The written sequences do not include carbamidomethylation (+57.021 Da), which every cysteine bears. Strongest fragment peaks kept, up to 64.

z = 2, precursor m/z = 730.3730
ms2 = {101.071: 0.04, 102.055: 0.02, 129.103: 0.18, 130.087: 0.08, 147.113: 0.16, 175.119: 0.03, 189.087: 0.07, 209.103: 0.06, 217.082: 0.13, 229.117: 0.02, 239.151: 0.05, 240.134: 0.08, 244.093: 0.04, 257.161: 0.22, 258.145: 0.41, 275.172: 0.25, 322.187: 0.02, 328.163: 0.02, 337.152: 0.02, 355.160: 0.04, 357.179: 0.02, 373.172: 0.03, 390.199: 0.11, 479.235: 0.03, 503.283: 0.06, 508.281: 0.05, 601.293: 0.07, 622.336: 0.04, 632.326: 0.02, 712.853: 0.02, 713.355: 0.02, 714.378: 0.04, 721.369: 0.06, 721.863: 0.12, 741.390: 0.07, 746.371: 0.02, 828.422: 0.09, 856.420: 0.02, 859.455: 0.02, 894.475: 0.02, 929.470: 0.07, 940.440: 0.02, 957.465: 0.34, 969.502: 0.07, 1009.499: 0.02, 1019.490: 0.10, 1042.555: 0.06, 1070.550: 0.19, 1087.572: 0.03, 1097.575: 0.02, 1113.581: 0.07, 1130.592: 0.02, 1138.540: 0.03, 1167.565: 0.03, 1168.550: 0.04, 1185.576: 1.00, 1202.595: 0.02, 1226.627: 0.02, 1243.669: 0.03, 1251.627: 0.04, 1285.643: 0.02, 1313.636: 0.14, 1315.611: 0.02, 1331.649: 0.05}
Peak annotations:
ion	m/z
Q immonium	101.071
E immonium	102.055
y1-H2O	129.103
y1-NH3	130.087
y1	147.113
a2	189.087
b2	217.082
int LD	229.117
int NE	244.093
y2-H2O	257.161
y2-NH3	258.145
y2	275.172
int LNE	357.179
y3-NH3	373.172
y3	390.199
b8²⁺	479.235
y4	503.283
y8²⁺	508.281
b5	601.293
y10²⁺	622.336
y5	632.326
b6	714.378
parent-H2O²⁺	721.369
parent-NH3²⁺	721.863
y6	746.371
b7	828.422
y7	859.455
a8	929.470
b8-NH3	940.440
b8	957.465
a9	1042.555
b9	1070.550
b10-H2O	1167.565
b10-NH3	1168.550
b10	1185.576
y10	1243.669
a11	1285.643
b11	1313.636
Candidate: SELDRLNELDQK
Posterior probability: 99%
Mods: none; Elemental formula: C60H102N18O24; Error: +0.0 ppm; Intensity explained: 82%; Cleavages seen: 9 of 11; From protein: DUF2897 domain-containing protein (VC_2154, Q9KQ50); Residues: 44-55; Protein's organism: Vibrio cholerae; Neutral mass: 1458.731 Da; Stretches of unproven order: S1-E2, L3-D4

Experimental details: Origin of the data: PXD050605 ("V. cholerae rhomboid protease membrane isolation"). The sample is from Vibrio cholerae O1 biovar El Tor str. N16961. Conditions of this sample: strain: N16961; material: membrane fraction; fraction: gel band 10. enzyme=trypsin. Instrument used: Orbitrap Fusion Lumos.